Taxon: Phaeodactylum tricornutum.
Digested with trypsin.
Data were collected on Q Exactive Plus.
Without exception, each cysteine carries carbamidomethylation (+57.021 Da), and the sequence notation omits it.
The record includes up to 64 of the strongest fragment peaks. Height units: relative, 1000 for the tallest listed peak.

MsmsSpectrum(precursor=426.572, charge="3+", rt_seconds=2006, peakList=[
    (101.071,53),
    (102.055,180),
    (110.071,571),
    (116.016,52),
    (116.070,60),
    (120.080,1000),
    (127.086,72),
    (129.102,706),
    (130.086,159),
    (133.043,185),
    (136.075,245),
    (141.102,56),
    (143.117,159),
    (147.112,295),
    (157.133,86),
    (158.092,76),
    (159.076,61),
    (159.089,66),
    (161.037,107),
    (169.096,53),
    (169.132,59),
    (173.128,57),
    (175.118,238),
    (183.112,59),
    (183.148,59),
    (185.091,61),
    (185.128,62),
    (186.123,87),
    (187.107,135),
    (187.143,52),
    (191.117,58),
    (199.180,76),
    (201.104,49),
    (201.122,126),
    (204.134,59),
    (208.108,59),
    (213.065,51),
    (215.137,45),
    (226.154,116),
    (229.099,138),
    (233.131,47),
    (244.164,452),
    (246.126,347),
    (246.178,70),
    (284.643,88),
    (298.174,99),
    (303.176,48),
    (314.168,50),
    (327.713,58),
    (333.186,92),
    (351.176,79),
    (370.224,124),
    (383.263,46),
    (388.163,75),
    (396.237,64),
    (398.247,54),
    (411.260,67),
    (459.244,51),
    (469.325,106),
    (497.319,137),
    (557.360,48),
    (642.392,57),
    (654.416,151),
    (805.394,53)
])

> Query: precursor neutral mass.
Neutral mass = 3 × (m/z − 1.00728) = 1276.694 Da.

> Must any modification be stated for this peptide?
No reportable modification.

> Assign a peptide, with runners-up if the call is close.
CINVHPSLLPK
Confidence: 99%
Close rivals: -

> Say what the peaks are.
147.112 y1, 244.164 y2, 557.360 y5, 654.416 y6, 327.713 y6^2, 396.237 y7^2, 388.163 b3, 129.102 y1-H2O, 130.086 y1-NH3, 226.154 y2-H2O, 133.043 a1, 246.126 a2, 298.174 int. PSL, 351.176 int. NVH, 411.260 int. PSLL, 110.071 immonium H

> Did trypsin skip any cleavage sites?
No.

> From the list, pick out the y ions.
y1, y2, y5, y6 and y7.